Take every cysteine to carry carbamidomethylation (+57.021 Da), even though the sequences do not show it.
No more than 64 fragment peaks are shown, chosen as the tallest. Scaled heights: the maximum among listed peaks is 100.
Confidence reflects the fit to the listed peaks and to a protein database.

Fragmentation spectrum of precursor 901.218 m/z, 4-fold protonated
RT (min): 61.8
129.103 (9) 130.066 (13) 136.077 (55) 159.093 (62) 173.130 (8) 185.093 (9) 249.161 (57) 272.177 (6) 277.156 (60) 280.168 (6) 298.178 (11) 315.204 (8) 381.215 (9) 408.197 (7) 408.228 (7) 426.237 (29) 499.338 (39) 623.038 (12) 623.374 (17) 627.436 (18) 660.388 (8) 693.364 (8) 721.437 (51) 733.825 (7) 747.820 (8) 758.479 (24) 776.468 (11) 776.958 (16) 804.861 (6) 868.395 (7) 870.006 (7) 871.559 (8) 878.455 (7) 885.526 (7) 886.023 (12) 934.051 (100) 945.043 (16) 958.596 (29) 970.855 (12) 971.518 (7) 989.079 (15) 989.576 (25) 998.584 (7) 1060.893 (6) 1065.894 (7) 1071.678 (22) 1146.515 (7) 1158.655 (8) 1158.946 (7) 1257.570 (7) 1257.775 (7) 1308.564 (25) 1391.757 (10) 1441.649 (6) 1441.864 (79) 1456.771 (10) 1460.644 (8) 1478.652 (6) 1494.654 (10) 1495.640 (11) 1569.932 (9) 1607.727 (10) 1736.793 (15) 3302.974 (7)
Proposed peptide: IYMANVENTSYWLQPSLQPSSVISIMKPVRK with a sodium ion in place of a proton (+21.982 Da) (unlocalised) 90%
Assignments: {"y1-H2O": 129.103, "imm. Y": 136.077, "imm. W": 159.093, "int PS": 185.093, "a2": 249.161, "b2": 277.156, "int PSL-H2O": 280.168, "int PSL": 298.178, "b3": 408.197, "int LQPS": 426.237, "y4": 499.338, "y17^3": 623.038, "y17^3 13C": 623.374, "y5": 627.436, "y13^2": 721.437, "y6": 758.479, "y14-H2O^2": 776.468, "y14-NH3^2": 776.958, "y7": 871.559, "y16^2": 885.526, "y16^2 13C": 886.023, "y17^2": 934.051, "y8": 958.596, "y25^3": 970.855, "y18-H2O^2": 989.079, "y18-NH3^2": 989.576, "y9": 1071.678, "y11": 1257.775, "b11": 1308.564, "y13": 1441.864, "b12": 1494.654, "y14": 1569.932, "b13": 1607.727}

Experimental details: Digestion of the proteins employed trypsin. Which instrument and fragmentation? Orbitrap Exploris 480 and HCD.